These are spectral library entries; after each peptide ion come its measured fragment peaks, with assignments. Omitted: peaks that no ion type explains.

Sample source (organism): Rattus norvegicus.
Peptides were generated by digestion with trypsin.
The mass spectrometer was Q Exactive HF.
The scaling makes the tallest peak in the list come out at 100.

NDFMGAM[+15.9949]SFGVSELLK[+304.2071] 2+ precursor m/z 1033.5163
120.081 51 immonium F
230.077 23 b2
260.107 5 internal-MGA
305.215 13 intact tag
336.138 5 internal-FMG
359.136 6 b3-H2O
377.146 50 b3
451.320 92 y1
548.183 5 b5-NH3
564.404 58 y2
565.211 6 b5
619.217 6 b6-NH3
636.246 9 b6
677.488 37 y3
806.531 24 y4
875.545 5 y5-H2O
893.563 100 y5
992.632 17 y6
1049.653 63 y7
1196.723 24 y8
1283.754 30 y9
1366.792 12 y10-CH4SO
1437.829 5 y11-CH4SO
1494.850 13 y12-CH4SO
Conf.: near certain

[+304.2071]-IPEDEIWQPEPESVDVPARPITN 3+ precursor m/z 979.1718
159.092 67 immonium W
199.108 15 internal-PE-CO
227.102 26 internal-PE
234.108 3 y2
296.124 5 internal-PES-H2O
305.214 5 intact tag
314.135 8 internal-PES
315.145 13 internal-WQ
342.129 5 internal-PED
390.303 11 a1
418.298 75 b1
444.245 4 y4
453.198 4 internal-PEPE
471.172 9 internal-PEDE
528.230 16 internal-PESVD
584.256 5 internal-PEDEI
600.345 3 y5
627.298 5 internal-PESVDV
644.394 8 b3
751.410 14 y7-NH3
759.421 24 b4
768.436 85 y7
770.336 4 internal-PEDEIW
850.479 9 y8-NH3
860.469 5 a5
867.504 44 y8
888.463 89 b5
965.505 5 y9-NH3
973.553 10 a6
982.532 34 y9
1001.547 100 b6
1081.599 10 y10
1151.606 4 y11-NH3
1159.634 6 a7
1168.632 24 y11
1187.626 33 b7
1297.674 7 y12
1315.686 26 b8
1377.702 13 y13-NH3
1394.727 69 y13
1505.766 5 y14-H2O
1523.769 6 y14
1541.780 4 b10
1603.797 17 y15-NH3
1620.823 70 y15
1730.870 9 y16-H2O
Conf.: near certain